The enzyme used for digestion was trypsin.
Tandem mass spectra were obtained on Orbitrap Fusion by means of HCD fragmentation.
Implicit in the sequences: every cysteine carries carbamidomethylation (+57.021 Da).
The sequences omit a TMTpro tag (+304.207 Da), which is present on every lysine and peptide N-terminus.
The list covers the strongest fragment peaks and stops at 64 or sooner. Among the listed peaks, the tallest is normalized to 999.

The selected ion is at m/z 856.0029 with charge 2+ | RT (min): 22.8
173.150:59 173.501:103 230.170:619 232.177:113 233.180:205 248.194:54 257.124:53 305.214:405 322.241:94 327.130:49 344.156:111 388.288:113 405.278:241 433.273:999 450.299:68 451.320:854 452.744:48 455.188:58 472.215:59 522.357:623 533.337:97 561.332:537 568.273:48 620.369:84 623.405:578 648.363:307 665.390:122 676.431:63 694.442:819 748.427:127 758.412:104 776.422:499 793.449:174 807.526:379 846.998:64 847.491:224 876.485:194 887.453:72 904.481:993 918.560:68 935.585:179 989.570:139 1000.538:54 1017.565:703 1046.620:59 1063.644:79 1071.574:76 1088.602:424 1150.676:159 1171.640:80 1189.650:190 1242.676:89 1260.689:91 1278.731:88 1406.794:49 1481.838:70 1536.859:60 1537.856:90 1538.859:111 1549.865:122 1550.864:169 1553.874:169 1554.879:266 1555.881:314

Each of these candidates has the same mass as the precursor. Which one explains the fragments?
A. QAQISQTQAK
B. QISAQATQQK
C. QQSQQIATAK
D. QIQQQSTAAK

(C)

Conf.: high, 99%
Assignments:
| m/z | ion |
|---|---|
| 257.124 | int QQ |
| 305.214 | whole tag |
| 344.156 | int QSQ |
| 405.278 | a1 |
| 433.273 | b1 |
| 451.320 | y1 |
| 472.215 | int QSQQ |
| 522.357 | y2 |
| 533.337 | a2 |
| 561.332 | b2 |
| 620.369 | a3 |
| 623.405 | y3 |
| 648.363 | b3 |
| 676.431 | y4-H2O |
| 694.442 | y4 |
| 748.427 | a4 |
| 758.412 | b4-H2O |
| 776.422 | b4 |
| 807.526 | y5 |
| 846.998 | parent-H2O²⁺ |
| 847.491 | parent-NH3²⁺ |
| 876.485 | a5 |
| 887.453 | b5-NH3 |
| 904.481 | b5 |
| 918.560 | y6-NH3 |
| 935.585 | y6 |
| 989.570 | a6 |
| 1000.538 | b6-NH3 |
| 1017.565 | b6 |
| 1046.620 | y7-NH3 |
| 1063.644 | y7 |
| 1071.574 | b7-NH3 |
| 1088.602 | b7 |
| 1150.676 | y8 |
| 1171.640 | b8-H2O |
| 1189.650 | b8 |
| 1242.676 | b9-H2O |
| 1260.689 | b9 |
| 1278.731 | y9 |